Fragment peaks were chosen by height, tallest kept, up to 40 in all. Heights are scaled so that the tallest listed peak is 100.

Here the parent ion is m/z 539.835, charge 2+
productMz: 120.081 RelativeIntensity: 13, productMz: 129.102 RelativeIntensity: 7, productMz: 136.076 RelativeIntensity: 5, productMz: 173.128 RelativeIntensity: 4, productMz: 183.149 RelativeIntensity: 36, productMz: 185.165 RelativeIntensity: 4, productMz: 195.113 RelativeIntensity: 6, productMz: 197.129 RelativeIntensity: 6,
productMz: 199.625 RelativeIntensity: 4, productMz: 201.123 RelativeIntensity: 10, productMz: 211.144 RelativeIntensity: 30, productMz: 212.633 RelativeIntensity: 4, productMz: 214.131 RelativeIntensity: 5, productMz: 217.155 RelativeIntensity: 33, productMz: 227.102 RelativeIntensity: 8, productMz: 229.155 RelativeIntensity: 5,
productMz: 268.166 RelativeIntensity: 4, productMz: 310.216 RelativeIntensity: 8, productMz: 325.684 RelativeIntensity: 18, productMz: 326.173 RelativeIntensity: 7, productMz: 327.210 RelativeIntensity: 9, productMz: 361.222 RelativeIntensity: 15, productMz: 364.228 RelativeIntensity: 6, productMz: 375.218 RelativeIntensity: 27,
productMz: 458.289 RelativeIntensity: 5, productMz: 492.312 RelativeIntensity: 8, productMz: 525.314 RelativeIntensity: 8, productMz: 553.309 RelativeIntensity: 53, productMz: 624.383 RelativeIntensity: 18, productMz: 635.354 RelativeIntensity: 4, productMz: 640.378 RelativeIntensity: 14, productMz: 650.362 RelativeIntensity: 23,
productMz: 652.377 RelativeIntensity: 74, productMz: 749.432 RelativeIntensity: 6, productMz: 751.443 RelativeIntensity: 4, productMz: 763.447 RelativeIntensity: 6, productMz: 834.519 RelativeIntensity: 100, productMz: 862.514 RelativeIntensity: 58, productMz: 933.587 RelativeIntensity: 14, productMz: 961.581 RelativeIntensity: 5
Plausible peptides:
  GRLPEVPIVV (confidence 99%)
Monoisotopic mass: 1077.6546 Da
Intensity explained: 74%
Bonds covered: 7 of 9
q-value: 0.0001
Protein: Large ribosomal subunit protein uL15 (AA0117_g11396, A0A177D6U9)
Location: 115-124
Specificity: one end was not made by the enzyme
Order not shown by the fragments: G1-R2, P4-E5
Annotation:
productMz: 120.081 RelativeIntensity: 13 id: n/a, productMz: 129.102 RelativeIntensity: 7 id: n/a, productMz: 136.076 RelativeIntensity: 5 id: n/a, productMz: 173.128 RelativeIntensity: 4 id: n/a, productMz: 183.149 RelativeIntensity: 36 id: int. LP-CO, productMz: 185.165 RelativeIntensity: 4 id: n/a, productMz: 195.113 RelativeIntensity: 6 id: n/a, productMz: 197.129 RelativeIntensity: 6 id: int. VP,
productMz: 199.625 RelativeIntensity: 4 id: n/a, productMz: 201.123 RelativeIntensity: 10 id: n/a, productMz: 211.144 RelativeIntensity: 30 id: int. LP, productMz: 212.633 RelativeIntensity: 4 id: n/a, productMz: 214.131 RelativeIntensity: 5 id: b(2), productMz: 217.155 RelativeIntensity: 33 id: y(2), productMz: 227.102 RelativeIntensity: 8 id: int. PE, productMz: 229.155 RelativeIntensity: 5 id: n/a,
productMz: 268.166 RelativeIntensity: 4 id: n/a, productMz: 310.216 RelativeIntensity: 8 id: n/a, productMz: 325.684 RelativeIntensity: 18 id: n/a, productMz: 326.173 RelativeIntensity: 7 id: int. PEV, productMz: 327.210 RelativeIntensity: 9 id: b(3), productMz: 361.222 RelativeIntensity: 15 id: n/a, productMz: 364.228 RelativeIntensity: 6 id: n/a, productMz: 375.218 RelativeIntensity: 27 id: b(7)++,
productMz: 458.289 RelativeIntensity: 5 id: n/a, productMz: 492.312 RelativeIntensity: 8 id: n/a, productMz: 525.314 RelativeIntensity: 8 id: a(5), productMz: 553.309 RelativeIntensity: 53 id: b(5), productMz: 624.383 RelativeIntensity: 18 id: a(6), productMz: 635.354 RelativeIntensity: 4 id: b(6)-NH3, productMz: 640.378 RelativeIntensity: 14 id: n/a, productMz: 650.362 RelativeIntensity: 23 id: n/a,
productMz: 652.377 RelativeIntensity: 74 id: b(6), productMz: 749.432 RelativeIntensity: 6 id: b(7), productMz: 751.443 RelativeIntensity: 4 id: n/a, productMz: 763.447 RelativeIntensity: 6 id: n/a, productMz: 834.519 RelativeIntensity: 100 id: a(8), productMz: 862.514 RelativeIntensity: 58 id: b(8), productMz: 933.587 RelativeIntensity: 14 id: a(9), productMz: 961.581 RelativeIntensity: 5 id: b(9)

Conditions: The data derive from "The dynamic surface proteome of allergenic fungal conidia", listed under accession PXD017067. Conditions of this sample: organism: Alternaria alternata; material: resting conidia. Digestion was done with trypsin. MS used: Q Exactive.